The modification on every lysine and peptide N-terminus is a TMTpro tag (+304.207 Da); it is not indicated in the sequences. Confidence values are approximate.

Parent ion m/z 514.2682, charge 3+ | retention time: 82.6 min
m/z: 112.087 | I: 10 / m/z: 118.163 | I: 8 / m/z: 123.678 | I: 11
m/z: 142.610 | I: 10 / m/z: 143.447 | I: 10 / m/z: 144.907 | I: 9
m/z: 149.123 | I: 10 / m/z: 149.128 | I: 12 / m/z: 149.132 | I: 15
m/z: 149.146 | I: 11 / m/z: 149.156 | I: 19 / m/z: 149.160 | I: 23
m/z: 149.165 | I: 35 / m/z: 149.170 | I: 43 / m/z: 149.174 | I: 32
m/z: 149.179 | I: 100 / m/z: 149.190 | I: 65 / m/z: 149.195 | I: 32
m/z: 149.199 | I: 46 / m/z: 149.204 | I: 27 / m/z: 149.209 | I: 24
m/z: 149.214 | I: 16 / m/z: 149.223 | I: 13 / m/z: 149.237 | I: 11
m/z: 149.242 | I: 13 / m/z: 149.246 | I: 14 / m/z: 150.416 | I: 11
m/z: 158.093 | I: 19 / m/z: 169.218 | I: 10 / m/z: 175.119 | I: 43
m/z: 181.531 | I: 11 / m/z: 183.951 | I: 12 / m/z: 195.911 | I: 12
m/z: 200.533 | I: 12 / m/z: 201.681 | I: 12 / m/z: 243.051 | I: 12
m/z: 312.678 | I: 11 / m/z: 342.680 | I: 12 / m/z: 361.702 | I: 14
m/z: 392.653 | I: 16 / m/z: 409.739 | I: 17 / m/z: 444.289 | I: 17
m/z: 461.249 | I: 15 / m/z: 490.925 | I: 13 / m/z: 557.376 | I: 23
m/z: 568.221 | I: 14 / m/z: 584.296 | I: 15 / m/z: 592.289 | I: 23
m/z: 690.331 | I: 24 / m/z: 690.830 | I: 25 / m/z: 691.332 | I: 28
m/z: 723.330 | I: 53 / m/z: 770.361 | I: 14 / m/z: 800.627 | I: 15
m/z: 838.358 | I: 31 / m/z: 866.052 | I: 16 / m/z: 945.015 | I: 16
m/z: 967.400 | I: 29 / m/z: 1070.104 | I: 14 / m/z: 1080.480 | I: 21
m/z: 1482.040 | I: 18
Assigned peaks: 175.119 is y1 +R; 461.249 is y4 +SQA; 592.289 is y5 +M; 723.330 is y6 +M; 838.358 is y7 +D; 967.400 is y8 +E; 1080.480 is y9 +I; 409.739 is b4++; 584.296 is b7++ +MMS; 158.093 is y1-NH3; 557.376 is b2-NH3; 112.087 is immonium R-NH3
Candidate: RIEDMMSQAR, 99%
Mods: only the fixed ones
Formula: C56[13C]7H110N18[15N]2O20S2
Theoretical neutral mass: 1539.7822 Da
Precursor error: +0.4 ppm
Bond coverage: 8 of 9
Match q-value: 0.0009
Source protein: Huntingtin-interacting protein 1-related protein (Hip1r, Q9JKY5)
Observed mass: 1539.783 Da
Order taken from the database: Q8-A9

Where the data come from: Source organism: Mus musculus. Conditions of this sample: strain: Ts65Dn x B6C3F1 offspring; material: cerebral cortex synaptic fraction; extract: Triton-insoluble synaptic fraction. Digestion of the proteins employed trypsin. Which instrument? Orbitrap Fusion.